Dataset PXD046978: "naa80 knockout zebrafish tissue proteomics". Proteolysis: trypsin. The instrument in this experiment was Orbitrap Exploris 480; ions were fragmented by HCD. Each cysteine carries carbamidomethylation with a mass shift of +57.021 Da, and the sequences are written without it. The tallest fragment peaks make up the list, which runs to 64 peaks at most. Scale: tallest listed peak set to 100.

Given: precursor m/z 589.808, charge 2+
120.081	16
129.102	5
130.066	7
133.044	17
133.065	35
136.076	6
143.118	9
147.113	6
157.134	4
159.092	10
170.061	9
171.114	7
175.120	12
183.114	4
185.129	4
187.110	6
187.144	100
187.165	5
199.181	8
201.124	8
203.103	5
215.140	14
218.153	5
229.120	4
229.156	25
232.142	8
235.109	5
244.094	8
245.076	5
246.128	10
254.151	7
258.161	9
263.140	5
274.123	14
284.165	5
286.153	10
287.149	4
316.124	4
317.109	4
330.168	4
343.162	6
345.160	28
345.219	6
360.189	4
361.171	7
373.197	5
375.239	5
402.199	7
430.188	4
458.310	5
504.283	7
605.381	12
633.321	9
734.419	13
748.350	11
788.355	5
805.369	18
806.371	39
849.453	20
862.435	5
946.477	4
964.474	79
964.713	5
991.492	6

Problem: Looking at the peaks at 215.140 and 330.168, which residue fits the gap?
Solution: Observed 115.028, residue mass 115.027, matched to aspartate (D).

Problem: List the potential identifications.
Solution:
#1 TIDDEFLIGR, probability 99%

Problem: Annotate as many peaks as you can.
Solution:
y1	175.120
y2	232.142
y4	458.310
y5	605.381
y6	734.419
y7	849.453
y8	964.474
b2	215.140
b3	330.168
y8-H2O	946.477
a2	187.144
Imm-F	120.081

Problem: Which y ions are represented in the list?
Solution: y1, y2, y4, y5, y6, y7 and y8.

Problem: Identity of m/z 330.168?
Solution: The peak at m/z 330.168 is b3: the first 3 residues (TID), charge 1+.

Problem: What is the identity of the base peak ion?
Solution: The signal at m/z 187.144 is annotated a2: the first 2 residues (TI), charge 1+, minus CO.